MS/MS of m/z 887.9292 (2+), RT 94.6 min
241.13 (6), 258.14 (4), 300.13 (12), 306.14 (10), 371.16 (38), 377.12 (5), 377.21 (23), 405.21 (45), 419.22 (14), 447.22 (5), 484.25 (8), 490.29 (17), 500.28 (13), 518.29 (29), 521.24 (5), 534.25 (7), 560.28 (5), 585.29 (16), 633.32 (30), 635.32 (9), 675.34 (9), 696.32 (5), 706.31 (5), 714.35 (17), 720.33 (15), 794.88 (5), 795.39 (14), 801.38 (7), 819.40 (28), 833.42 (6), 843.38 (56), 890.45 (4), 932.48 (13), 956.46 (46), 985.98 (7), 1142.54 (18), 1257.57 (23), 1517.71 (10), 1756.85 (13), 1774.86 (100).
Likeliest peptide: VSAFIDWIEETIASH[Carbamidomethyl]
Confidence: 75%
Lower-ranked matches: something else, 25%
Observed mass: 1773.844 Da
Peak identities:
y2	300.13
SAF internal	306.14
y3	371.16
b4	405.21
SAFI internal	419.22
y4	484.25
b5-H2O	500.28
b5	518.29
y5	585.29
b6	633.32
y6-H2O	696.32
y6	714.35
y13^2+	794.88
b7-H2O	801.38
b7	819.40
y7	843.38
b8	932.48
y8	956.46
y9	1142.54
y10	1257.57
y12	1517.71
parent	1774.86

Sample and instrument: Protease for the digest: trypsin.